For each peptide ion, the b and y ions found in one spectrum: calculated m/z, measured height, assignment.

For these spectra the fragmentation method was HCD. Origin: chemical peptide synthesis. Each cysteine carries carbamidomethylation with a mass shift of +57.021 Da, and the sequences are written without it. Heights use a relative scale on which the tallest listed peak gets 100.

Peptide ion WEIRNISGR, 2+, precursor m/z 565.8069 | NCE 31
(175.119;13.15) y_1
(232.140;2.76) y_2
(316.129;16.86) b_2
(319.172;3.01) y_3
(408.246;100.00) y_7²⁺
(472.767;3.28) y_8²⁺
(546.299;8.89) y_5
(812.441;2.67) b_6
(956.495;9.84) b_8

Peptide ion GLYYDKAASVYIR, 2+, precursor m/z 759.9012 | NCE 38
(171.113;15.41) b_2
(175.119;36.94) y_1
(288.203;6.67) y_2
(334.176;22.72) b_3
(451.266;11.98) y_3
(454.272;6.29) y_8²⁺
(497.239;0.89) b_4
(511.785;3.78) y_9²⁺
(550.335;7.76) y_4
(593.317;4.65) y_10²⁺
(637.367;27.03) y_5
(674.848;3.15) y_11²⁺
(708.404;65.82) y_6
(779.441;100.00) y_7
(811.398;3.54) b_7
(907.536;68.75) y_8
(1022.563;62.84) y_9
(1185.626;36.67) y_10
(1348.690;10.11) y_11

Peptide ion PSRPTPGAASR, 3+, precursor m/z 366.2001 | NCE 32
(171.100;1.63) b_3²⁺
(175.119;19.17) y_1
(185.092;2.80) b_2
(219.627;2.55) b_4²⁺
(262.151;10.31) y_2
(270.150;13.78) b_5²⁺
(279.653;34.69) y_6²⁺
(333.188;26.42) y_3
(341.193;12.57) b_3
(347.188;7.84) b_7²⁺
(404.225;26.42) y_4
(456.754;9.20) y_9²⁺
(461.247;85.74) y_5
(500.270;100.00) y_10²⁺
(539.294;37.08) b_5
(558.299;43.75) y_6
(693.368;11.35) b_7
(756.400;11.83) y_8
(764.405;3.65) b_8

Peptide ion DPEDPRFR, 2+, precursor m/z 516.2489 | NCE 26
(175.119;0.78) y_1
(213.087;0.38) b_2
(288.174;35.21) y_4²⁺
(322.187;0.27) y_2
(342.130;2.30) b_3
(345.688;2.57) y_5²⁺
(410.209;1.15) y_6²⁺
(457.157;6.34) b_4
(458.735;100.00) y_7²⁺
(575.341;8.45) y_4
(690.368;0.51) y_5
(710.310;0.15) b_6
(819.411;0.13) y_6
(857.379;0.31) b_7

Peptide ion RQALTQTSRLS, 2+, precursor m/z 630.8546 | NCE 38
(106.050;2.16) y_1
(219.134;11.57) y_2
(285.167;6.74) b_2
(285.672;2.65) b_5²⁺
(349.701;1.80) b_6²⁺
(356.204;7.92) b_3
(375.235;4.31) y_3
(400.225;4.39) b_7²⁺
(462.267;6.82) y_4
(469.288;23.23) b_4
(521.791;100.00) b_9²⁺
(563.315;8.26) y_5
(570.336;21.41) b_5
(578.333;17.85) b_10²⁺
(691.373;7.62) y_6
(698.394;26.03) b_6
(792.421;16.20) y_7
(799.442;12.56) b_7
(886.474;14.95) b_8
(905.505;10.82) y_8
(976.542;25.95) y_9
(1042.575;1.42) b_9
(1104.601;23.33) y_10

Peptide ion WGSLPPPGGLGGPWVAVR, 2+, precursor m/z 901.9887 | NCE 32
(175.119;3.32) y_1
(244.108;4.14) b_2
(274.187;1.05) y_2
(331.140;18.42) b_3
(345.224;2.08) y_3
(444.224;1.90) b_4
(444.293;0.65) y_4
(541.277;2.01) b_5
(583.327;16.96) y_12²⁺
(630.372;0.38) y_5
(631.854;68.55) y_13²⁺
(638.330;1.01) b_6
(680.380;100.00) y_14²⁺
(727.425;1.66) y_6
(735.382;0.38) b_7
(736.922;0.67) y_15²⁺
(784.446;1.78) y_7
(841.468;5.77) y_8
(954.552;1.63) y_9
(1011.573;2.41) y_10
(1068.595;3.73) y_11
(1165.648;20.19) y_12
(1262.700;24.43) y_13
(1359.753;33.23) y_14
(1472.837;0.34) y_15

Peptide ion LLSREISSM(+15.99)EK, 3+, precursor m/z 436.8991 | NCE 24
(147.113;1.77) y_1
(227.175;7.25) b_2
(255.615;0.16) y_4²⁺
(276.155;0.63) y_2
(299.131;0.70) y_5²⁺
(300.179;0.94) b_5²⁺
(356.721;0.46) b_6²⁺
(420.194;0.16) y_7²⁺
(423.191;0.62) y_3
(498.245;1.08) y_8²⁺
(510.223;2.04) y_4
(517.271;0.24) b_9²⁺
(541.761;100.00) y_9²⁺
(597.255;7.46) y_5
(598.303;57.96) y_10²⁺
(599.351;2.35) b_5
(710.339;0.55) y_6
(712.435;0.67) b_6
(839.382;0.45) y_7

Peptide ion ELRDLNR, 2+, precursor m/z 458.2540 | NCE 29
(175.119;34.30) y_1
(243.134;12.55) b_2
(289.162;6.25) y_2
(337.191;4.23) y_5²⁺
(393.733;100.00) y_6²⁺
(399.235;4.66) b_3
(402.246;28.39) y_3
(514.262;19.93) b_4
(517.273;23.60) y_4
(627.346;5.88) b_5
(673.374;1.65) y_5
(741.389;20.09) b_6

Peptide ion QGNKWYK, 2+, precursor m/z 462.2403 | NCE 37
(147.113;100.00) y_1
(310.176;54.93) y_2
(428.225;4.63) b_4
(496.255;24.57) y_3
(624.350;5.31) y_4
(777.368;10.50) b_6
(795.415;4.63) y_6